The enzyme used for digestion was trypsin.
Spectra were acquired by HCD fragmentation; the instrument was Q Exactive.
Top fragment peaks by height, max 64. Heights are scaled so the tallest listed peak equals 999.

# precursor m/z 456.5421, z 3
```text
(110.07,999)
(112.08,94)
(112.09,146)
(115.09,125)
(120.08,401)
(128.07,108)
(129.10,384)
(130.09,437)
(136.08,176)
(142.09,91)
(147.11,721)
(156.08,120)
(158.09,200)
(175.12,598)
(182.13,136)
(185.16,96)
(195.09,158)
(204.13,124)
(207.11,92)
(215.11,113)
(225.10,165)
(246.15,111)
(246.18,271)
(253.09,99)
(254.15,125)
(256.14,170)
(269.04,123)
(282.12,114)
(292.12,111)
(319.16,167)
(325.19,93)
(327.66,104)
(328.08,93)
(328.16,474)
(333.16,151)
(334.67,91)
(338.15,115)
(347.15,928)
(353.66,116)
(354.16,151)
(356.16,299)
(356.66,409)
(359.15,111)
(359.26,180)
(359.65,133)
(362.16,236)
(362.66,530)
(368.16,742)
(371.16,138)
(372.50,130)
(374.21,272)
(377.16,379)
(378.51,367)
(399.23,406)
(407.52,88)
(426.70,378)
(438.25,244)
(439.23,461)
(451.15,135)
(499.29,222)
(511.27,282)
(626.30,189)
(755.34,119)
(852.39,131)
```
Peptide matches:
* FSHGSPEDHQAR (0.99)
Modifications: none
Molecular formula: C57H82N20O20
Monoisotopic mass: 1366.6014 Da
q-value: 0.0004
Precursor neutral mass: 1366.604 Da
Assigned peaks: 110.07 -> immonium H; 175.12 -> y1; 120.08 -> immonium F; 426.70 -> y7^2+; 378.51 -> y10^3+; 511.27 -> y4; 374.21 -> y3; 158.09 -> y1-NH3; 626.30 -> y5; 256.14 -> y4^2+; 354.16 -> b3-H2O; 112.09 -> immonium R-NH3; 852.39 -> y7; 755.34 -> y6; 282.12 -> internal-SHG; 246.15 -> y2; 207.11 -> a2; 407.52 -> y11^3+